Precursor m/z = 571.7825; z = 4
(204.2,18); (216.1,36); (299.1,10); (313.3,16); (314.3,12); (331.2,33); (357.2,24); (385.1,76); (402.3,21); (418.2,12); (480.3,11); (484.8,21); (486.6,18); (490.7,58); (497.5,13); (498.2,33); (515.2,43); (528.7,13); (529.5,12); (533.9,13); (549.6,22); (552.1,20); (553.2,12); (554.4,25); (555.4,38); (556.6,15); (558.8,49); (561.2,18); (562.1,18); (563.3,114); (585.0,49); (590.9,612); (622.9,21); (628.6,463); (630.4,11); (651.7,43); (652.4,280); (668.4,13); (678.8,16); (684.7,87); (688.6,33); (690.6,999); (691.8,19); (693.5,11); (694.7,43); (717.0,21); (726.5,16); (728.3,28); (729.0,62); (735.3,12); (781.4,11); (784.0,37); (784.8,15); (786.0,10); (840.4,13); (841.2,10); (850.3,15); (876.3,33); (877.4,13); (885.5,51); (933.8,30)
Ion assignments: 216.1 b2; 331.2 b3; 385.1 b4-NH3; 402.3 b4; 498.2 b5-NH3; 515.2 b5; 549.6 y10²⁺; 555.4 y5; 556.6 y5 isotope; 590.9 y16³⁺; 628.6 y17³⁺; 652.4 y18³⁺; 684.7 y19-H2O³⁺; 690.6 y19³⁺; 885.5 y16²⁺
Best match: TNDAIADDEKNNTTLIHVN[Deamidated]GK (very likely)
PTMs: deamidation on N19

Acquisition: The study's record names Bathymodiolus thermophilus and Bathymodiolus azoricus. Sample conditions: material: gill tissue. Protease for the digest: trypsin. Fragments were measured at unit resolution, so match them within 0.5 m/z.